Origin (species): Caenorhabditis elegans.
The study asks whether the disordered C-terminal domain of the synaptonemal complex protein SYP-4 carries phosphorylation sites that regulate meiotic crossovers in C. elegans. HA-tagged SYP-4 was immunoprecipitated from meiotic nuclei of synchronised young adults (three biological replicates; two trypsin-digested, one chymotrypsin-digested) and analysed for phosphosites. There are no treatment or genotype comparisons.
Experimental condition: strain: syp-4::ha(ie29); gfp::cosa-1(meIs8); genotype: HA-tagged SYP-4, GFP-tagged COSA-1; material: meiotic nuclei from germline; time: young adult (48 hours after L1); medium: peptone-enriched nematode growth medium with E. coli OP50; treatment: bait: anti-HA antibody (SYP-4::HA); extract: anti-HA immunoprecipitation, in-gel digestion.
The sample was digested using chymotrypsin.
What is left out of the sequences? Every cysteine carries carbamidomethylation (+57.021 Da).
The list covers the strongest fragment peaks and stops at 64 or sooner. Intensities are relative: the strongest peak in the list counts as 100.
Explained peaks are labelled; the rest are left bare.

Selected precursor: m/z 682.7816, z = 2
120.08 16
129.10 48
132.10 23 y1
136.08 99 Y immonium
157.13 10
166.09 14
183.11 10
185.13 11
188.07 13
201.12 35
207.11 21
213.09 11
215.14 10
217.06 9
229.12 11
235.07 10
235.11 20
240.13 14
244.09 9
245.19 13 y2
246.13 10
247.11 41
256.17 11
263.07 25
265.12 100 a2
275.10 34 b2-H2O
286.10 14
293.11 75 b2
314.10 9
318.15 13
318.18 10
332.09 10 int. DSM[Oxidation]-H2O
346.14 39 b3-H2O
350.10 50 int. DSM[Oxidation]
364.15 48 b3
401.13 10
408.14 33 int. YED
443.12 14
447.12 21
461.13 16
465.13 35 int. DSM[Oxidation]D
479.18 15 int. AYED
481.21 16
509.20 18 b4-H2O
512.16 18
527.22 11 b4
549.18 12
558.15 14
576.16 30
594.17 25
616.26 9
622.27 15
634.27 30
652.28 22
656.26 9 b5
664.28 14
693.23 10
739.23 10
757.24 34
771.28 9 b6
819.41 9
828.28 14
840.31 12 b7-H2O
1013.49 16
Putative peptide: EYAYEDSM[Oxidation]DLL (prob. 99%)
Modifications: oxidation on M8
Calculated mass: 1363.5490 Da
Share of listed intensity explained: 45%
Bonds covered: 7 of 10
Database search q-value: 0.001
Neutral mass: 1363.549 Da
Stretches of unproven order: E1-Y2, S7-D9